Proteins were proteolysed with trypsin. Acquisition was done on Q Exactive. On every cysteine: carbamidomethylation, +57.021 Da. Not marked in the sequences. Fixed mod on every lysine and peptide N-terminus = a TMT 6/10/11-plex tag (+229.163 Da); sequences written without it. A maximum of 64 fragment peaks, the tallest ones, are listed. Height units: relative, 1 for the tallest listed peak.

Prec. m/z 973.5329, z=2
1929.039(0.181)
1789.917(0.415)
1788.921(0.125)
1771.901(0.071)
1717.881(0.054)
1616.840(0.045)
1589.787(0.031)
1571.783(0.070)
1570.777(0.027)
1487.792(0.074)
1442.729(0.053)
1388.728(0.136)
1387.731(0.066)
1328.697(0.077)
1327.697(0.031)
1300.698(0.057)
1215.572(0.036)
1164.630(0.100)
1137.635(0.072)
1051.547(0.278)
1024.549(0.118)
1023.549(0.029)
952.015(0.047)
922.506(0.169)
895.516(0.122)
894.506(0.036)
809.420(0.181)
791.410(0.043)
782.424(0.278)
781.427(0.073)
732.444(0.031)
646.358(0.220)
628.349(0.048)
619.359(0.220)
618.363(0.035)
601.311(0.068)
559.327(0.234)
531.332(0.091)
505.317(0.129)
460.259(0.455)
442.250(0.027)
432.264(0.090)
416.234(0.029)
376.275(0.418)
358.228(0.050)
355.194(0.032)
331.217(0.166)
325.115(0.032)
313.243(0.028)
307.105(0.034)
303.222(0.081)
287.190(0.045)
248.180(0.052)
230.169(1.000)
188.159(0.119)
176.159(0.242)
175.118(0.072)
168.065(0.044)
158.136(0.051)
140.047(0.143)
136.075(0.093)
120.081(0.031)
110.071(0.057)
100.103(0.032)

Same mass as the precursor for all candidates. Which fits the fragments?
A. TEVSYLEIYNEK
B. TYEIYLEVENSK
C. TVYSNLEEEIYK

A
b and y ions matched to peaks: 18 for A, 3 for B and 3 for C.

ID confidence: 0.99
Fragment ions: 230.169 (intact tag); 460.259 (b2); 376.275 (y1); 782.424 (y4); 1051.547 (b7); 559.327 (b3); 646.358 (b4); 619.359 (y3); 809.420 (b5); 922.506 (b6); 331.217 (b1); 505.317 (y2); 1024.549 (y6); 1164.630 (b8); 136.075 (imm. Y); 531.332 (a3); 432.264 (a2); 303.222 (a1); 781.427 (a5); 1137.635 (y7); 1387.731 (y9); 1300.698 (y8); 628.349 (b4-H2O); 791.410 (b5-H2O); 894.506 (a6); 618.363 (a4); 1327.697 (b9); 1023.549 (a7); 1570.777 (b11); 442.250 (b2-H2O)